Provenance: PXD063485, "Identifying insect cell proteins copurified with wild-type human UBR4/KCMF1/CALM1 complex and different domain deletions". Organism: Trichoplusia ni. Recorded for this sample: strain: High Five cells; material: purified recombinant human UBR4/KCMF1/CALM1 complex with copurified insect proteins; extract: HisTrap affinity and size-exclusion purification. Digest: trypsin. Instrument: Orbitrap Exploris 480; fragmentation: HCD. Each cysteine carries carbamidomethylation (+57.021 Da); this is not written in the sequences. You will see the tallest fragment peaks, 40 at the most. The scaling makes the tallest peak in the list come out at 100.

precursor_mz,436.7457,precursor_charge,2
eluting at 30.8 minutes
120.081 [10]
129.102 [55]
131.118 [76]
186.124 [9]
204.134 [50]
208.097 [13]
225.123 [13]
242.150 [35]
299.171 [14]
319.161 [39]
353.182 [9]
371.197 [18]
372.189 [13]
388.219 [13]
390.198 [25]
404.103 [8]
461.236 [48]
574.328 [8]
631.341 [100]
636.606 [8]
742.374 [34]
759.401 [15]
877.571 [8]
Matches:
1) LQGLAADGK: almost certain, 99%
Molecular formula: C37H65N11O13
Theoretical neutral mass: 871.4763 Da
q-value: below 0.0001
From protein: High mobility group protein 20A (LOC113499039, A0A7E5W3G0)
Residues: 340-348
Species: Trichoplusia ni
Stretches of unproven order: G8-K9
Assignments:
631.34,y7
129.10,y1-18
204.13,y2
461.24,y5
319.16,y3
242.15,b2
742.37,y8-17
390.20,y4
371.20,y8-18^2
759.40,y8
299.17,b3
225.12,b2-17
372.19,y4-18
186.12,y2-18